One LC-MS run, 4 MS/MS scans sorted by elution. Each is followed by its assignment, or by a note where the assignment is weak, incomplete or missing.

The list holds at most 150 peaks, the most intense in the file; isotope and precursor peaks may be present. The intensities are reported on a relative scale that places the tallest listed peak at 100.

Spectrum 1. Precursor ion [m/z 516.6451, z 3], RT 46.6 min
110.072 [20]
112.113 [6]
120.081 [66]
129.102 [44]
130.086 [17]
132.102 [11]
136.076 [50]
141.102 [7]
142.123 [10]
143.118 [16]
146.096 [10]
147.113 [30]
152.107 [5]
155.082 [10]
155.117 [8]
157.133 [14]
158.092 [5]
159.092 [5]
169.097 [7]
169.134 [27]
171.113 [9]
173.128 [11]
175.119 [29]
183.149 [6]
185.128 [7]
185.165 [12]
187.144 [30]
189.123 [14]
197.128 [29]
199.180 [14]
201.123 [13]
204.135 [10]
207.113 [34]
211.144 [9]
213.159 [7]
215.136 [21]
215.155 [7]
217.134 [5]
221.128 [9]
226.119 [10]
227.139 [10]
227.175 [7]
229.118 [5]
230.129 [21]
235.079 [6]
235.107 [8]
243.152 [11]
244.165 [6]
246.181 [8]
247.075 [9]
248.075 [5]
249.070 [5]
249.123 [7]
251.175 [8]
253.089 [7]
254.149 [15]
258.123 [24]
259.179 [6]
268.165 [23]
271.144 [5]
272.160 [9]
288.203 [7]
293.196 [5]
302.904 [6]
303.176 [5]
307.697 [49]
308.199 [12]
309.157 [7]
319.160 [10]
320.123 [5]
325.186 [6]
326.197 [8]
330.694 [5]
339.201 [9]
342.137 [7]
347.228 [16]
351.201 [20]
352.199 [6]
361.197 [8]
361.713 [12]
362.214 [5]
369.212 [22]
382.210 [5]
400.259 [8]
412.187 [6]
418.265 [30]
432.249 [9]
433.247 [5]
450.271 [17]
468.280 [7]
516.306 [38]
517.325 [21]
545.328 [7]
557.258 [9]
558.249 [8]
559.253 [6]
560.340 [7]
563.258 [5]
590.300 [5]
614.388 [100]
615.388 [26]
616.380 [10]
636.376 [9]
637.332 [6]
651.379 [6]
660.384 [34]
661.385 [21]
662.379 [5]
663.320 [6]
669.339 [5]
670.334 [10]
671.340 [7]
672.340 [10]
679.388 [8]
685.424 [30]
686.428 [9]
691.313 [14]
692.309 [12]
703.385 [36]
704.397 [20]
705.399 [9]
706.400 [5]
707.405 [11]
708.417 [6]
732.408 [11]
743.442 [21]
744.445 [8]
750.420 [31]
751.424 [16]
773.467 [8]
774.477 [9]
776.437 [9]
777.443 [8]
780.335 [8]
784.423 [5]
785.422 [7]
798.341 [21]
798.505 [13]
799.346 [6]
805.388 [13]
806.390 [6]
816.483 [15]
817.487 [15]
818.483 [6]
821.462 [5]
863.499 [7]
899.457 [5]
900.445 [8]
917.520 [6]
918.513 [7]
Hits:
* (+26.02)-IKTFYALAPVATVK | more likely than not
Labelled peaks:
ion	m/z
y1	147.113
y2	246.181
y3	347.228
y4	418.265
y6	614.388
y6++	307.697
y7	685.424
y8	798.505
b3++	185.128
b5	679.388
b6	750.420
b7	863.499
b7++	432.249
y1-H2O	129.102
y1-NH3	130.086
y4-H2O	400.259
y4-NH3++	201.123
b2-NH3	251.175
b6-H2O	732.408
b8-NH3	917.520
a1	112.113
internal-VAT-H2O	254.149
internal-APV	268.165
internal-VAT	272.160
internal-APVA	339.201
internal-PVAT	369.212
internal-TFY	412.187
internal-PVATV	468.280
imm(F)	120.081
imm(Y)	136.076
y6++ M+1	308.199
y6 M+1	615.388
y7 M+1	686.428
b6 M+1	751.424

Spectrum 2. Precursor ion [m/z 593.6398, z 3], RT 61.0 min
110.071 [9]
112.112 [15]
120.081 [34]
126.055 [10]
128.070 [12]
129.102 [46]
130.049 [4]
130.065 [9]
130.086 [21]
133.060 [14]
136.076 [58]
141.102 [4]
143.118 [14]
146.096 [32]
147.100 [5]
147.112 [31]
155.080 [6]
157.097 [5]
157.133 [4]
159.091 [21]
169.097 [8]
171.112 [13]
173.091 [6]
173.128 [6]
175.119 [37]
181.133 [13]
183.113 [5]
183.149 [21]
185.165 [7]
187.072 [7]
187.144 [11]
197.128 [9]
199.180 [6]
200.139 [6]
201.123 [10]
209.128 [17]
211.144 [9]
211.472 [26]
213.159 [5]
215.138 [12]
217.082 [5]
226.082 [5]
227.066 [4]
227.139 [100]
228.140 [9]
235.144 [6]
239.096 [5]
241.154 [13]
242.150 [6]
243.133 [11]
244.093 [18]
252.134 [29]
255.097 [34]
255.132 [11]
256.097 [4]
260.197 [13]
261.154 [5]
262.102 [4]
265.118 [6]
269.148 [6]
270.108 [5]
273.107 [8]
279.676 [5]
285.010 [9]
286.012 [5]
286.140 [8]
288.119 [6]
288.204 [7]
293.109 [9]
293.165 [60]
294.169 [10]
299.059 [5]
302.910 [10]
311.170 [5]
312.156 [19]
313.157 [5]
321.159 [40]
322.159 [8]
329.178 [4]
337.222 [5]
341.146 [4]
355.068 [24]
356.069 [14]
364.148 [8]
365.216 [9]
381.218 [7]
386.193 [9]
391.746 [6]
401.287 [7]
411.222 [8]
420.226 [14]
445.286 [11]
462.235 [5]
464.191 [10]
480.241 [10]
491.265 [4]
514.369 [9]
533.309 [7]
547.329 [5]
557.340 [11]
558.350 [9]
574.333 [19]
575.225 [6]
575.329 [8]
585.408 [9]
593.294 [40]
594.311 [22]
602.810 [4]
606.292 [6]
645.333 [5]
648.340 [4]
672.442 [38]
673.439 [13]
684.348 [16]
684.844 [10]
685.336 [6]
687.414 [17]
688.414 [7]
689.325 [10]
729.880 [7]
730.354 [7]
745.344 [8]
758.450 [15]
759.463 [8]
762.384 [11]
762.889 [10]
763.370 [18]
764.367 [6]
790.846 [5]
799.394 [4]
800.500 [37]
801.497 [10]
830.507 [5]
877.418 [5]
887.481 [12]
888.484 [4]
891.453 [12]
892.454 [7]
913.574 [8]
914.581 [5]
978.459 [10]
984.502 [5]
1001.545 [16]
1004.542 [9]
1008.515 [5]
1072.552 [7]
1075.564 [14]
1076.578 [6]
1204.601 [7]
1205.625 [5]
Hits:
* (+26.02)-FFVADTANEALEAAKR | highly likely
Residues whose order the peaks leave open: F1-F2, T6-A7, A13-K15
Labelled peaks:
ion	m/z
y1	175.119
y4	445.286
y5	574.333
y6	687.414
y7	758.450
y8	887.481
y9	1001.545
y14++	729.880
b2	321.159
b3	420.226
b4	491.265
b5	606.292
y9-NH3	984.502
b6-H2O	689.325
a1	146.096
a2	293.165
internal-ADT-H2O	270.108
internal-VAD	286.140
internal-ADT	288.119
imm(F)	120.081
a1 M+1	147.100
a2 M+1	294.169
b2 M+1	322.159
y6 M+1	688.414
y8 M+1	888.484

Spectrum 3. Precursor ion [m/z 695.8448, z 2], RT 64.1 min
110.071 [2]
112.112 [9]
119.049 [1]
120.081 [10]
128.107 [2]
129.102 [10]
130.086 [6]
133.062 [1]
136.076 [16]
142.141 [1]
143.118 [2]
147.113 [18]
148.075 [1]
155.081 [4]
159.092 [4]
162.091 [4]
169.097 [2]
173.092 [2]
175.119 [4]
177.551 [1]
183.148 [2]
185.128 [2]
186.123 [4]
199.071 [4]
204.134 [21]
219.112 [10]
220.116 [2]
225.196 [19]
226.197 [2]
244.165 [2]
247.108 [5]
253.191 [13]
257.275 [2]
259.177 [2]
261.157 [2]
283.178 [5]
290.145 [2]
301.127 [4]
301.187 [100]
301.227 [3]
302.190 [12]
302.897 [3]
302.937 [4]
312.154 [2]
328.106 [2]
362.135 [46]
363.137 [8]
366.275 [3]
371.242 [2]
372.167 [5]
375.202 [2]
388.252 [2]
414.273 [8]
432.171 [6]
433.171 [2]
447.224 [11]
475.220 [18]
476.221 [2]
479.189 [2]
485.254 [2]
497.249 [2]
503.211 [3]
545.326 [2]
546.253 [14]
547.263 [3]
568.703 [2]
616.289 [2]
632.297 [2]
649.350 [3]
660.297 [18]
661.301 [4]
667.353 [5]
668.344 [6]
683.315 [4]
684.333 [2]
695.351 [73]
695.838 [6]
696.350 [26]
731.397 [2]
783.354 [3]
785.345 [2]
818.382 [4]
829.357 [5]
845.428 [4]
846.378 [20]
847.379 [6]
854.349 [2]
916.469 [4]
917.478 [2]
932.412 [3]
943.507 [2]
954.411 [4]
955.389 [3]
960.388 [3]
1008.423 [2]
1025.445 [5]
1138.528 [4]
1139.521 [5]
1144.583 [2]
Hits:
* (+26.02)-YGDLANWMIPGK | highly likely
Residues whose order the peaks leave open: Y1-G2
Labelled peaks:
ion	m/z
y1	147.113
y2	204.134
y3	301.187
y4	414.273
y6	731.397
y7	845.428
y8	916.469
y10	1144.583
b2	247.108
b3	362.135
b4	475.220
b5	546.253
b6	660.297
b7	846.378
y1-H2O	129.102
y1-NH3	130.086
y2-H2O	186.123
y3-H2O	283.178
b7-NH3	829.357
b8-NH3	960.388
a1	162.091
a2	219.112
a4	447.224
a7	818.382
internal-PG	155.081
internal-LA	185.128
internal-NW	301.127
internal-ANW	372.167
internal-NWM	432.171
internal-LANW	485.254
internal-ANWM	503.211
imm(Y)	136.076
imm(W)	159.092
a2 M+1	220.116
y3 M+1	302.190
b3 M+1	363.137
internal-NWM M+1	433.171
b4 M+1	476.221
b6 M+1	661.301
b7 M+1	847.379
y8 M+1	917.478

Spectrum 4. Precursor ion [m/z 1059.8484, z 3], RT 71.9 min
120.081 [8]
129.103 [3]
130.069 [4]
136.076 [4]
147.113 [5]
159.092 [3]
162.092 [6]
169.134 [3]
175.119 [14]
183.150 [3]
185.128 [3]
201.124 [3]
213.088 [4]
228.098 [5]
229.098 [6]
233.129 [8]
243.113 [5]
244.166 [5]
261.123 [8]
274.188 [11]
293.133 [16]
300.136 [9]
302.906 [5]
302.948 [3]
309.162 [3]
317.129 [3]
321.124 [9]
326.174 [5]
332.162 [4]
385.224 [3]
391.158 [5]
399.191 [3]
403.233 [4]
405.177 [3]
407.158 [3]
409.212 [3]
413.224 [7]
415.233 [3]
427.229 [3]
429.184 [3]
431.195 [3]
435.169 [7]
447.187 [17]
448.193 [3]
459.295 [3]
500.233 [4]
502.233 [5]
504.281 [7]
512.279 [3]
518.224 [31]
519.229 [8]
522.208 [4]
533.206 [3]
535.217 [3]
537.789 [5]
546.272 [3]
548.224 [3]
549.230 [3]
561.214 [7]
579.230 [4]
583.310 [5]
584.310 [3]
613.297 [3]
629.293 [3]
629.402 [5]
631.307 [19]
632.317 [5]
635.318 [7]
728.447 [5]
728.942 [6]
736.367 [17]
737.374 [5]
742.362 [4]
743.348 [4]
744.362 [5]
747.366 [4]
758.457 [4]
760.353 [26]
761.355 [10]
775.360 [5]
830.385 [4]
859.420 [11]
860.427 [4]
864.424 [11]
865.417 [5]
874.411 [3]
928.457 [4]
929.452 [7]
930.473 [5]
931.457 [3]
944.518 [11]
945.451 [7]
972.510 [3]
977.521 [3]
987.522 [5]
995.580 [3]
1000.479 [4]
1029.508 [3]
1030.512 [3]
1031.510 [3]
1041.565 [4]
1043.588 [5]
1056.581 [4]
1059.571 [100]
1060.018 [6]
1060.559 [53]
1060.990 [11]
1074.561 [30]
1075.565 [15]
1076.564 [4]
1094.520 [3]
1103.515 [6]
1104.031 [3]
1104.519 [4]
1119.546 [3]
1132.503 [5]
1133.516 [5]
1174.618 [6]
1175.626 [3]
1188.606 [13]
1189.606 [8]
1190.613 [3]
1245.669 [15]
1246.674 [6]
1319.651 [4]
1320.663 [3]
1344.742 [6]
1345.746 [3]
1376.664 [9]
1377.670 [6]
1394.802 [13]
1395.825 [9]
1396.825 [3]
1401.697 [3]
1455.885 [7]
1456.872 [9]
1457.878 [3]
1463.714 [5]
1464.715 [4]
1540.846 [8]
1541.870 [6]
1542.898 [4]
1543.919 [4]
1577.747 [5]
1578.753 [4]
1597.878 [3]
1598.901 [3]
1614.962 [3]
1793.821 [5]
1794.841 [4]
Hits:
* (+42.01)-AFADALEVIPMALSENSGMNPIQTMTEVR | highly likely
Residues whose order the peaks leave open: A1-F2, P10-L13, S14-E15
Labelled peaks:
ion	m/z
y1	175.119
y2	274.188
y3	403.233
y4	504.281
y5	635.318
y6	736.367
y7	864.424
y8	977.521
y9	1074.561
y9++	537.789
y10	1188.606
y11	1319.651
y12	1376.664
y13	1463.714
y14	1577.747
y16	1793.821
y20++	1103.515
b2	261.123
b3	332.162
b4	447.187
b5	518.224
b6	631.307
b7	760.353
b8	859.420
b9	972.510
y3-H2O	385.224
y5-H2O++	309.162
y17-NH3++	945.451
y20-H2O++	1094.520
b2-H2O	243.113
b4-H2O	429.184
b6-H2O	613.297
a2	233.129
internal-AL	185.128
internal-LS	201.124
internal-PMA	300.136
internal-FADA	405.177
internal-IPMA	413.224
imm(F)	120.081
b4 M+1	448.193
b5 M+1	519.229
y6 M+1	737.374
b7 M+1	761.355
b8 M+1	860.427
y9 M+1	1075.565
y9 M+2	1076.564
y10 M+1	1189.606
y10 M+2	1190.613
y11 M+1	1320.663
y12 M+1	1377.670
y13 M+1	1464.715
y14 M+1	1578.753

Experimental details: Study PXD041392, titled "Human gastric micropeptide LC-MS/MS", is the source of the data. Material from Homo sapiens was analysed. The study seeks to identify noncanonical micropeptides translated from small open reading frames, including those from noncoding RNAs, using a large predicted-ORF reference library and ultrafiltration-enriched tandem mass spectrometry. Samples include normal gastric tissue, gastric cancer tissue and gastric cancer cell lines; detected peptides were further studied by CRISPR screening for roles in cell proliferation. Experimental condition: extract: 3-10 kDa ultrafiltration fraction. Protease used: trypsin. Fragment spectra were generated by HCD and measured on Orbitrap Fusion Lumos.